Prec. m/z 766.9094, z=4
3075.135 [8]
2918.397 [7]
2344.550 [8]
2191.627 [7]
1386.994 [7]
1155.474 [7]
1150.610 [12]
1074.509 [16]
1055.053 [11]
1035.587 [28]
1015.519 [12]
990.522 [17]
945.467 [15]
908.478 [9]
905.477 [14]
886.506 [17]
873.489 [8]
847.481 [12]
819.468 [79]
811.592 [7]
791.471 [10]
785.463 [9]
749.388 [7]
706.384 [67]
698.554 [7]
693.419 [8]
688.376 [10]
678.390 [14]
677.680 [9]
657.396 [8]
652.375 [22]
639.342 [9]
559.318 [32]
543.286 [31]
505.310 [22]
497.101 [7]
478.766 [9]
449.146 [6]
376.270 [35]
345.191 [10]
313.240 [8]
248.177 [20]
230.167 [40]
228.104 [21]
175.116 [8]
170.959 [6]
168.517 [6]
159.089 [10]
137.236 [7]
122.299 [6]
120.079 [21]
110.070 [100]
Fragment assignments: 110.070: Imm-H, 819.468: b5, 706.384: b4, 230.167: cleaved tag, 376.270: y1, 559.318: b3, 543.286: b7^2+, 1035.587: y7, 652.375: y3, 505.310: y2, 120.079: Imm-F, 990.522: y14^2+, 678.390: a4, 1015.519: b14^2+, 1150.610: y8, 847.481: y5-H2O, 1055.053: y15^2+, 791.471: a5, 345.191: b1, 688.376: b4-H2O, 908.478: b12^2+, 478.766: b6^2+, 749.388: y16^3+
Suggested sequence: (+229.16)-DLTFLHEGNDSK(+229.16)VDGLVNFEK(+229.16)
ID confidence: 99%
Calculated monoisotopic mass: 3063.6486 Da
Mass error: -13.1 ppm
Share of listed intensity explained: 69%
Species: Mus musculus
Order taken from the database: L2-T3, G8-K12, G15-N18

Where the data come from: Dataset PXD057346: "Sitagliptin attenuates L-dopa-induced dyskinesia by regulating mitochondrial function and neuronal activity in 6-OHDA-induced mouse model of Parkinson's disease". Sample source (organism): Mus musculus. enzyme=trypsin. For these measurements the instrument was Orbitrap Exploris 240 and fragmentation was done by HCD.